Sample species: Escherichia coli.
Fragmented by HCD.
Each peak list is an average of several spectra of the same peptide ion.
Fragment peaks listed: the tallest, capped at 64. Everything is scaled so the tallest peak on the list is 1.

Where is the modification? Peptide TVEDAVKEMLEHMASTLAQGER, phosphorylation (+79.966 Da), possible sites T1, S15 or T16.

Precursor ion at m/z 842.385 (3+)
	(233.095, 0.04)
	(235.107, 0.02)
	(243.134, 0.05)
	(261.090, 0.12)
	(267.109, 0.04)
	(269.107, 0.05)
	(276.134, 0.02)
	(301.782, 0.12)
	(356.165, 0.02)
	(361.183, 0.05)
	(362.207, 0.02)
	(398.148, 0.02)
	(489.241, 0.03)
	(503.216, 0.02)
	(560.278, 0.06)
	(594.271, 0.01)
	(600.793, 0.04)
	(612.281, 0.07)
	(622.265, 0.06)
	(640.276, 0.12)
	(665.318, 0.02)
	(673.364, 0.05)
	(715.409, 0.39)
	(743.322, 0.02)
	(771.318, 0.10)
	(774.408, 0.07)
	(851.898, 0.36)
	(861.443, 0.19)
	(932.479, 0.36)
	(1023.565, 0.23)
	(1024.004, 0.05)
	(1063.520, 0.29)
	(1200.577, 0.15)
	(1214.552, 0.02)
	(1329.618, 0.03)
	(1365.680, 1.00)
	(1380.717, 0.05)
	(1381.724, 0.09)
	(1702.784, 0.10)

The site is T1, that is, T(+79.97)VEDAVKEMLEHMASTLAQGER. The ions y15++ at 851.898, y9 at 932.479 and y10 at 1063.520 fit T1 and not S15. The observation of y15++ at 851.898, y9 at 932.479 and y10 at 1063.520 is consistent with T1 and inconsistent with T16.

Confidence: 0.99
Ion assignments:
361.183	y3
489.241	y4
560.278	y5
673.364	y6
774.408	y7
861.443	y8
932.479	y9
1063.520	y10
1200.577	y11
600.793	y11++
1329.618	y12
665.318	y12++
1702.784	y15
851.898	y15++
398.148	int EHM
503.216	int EMLE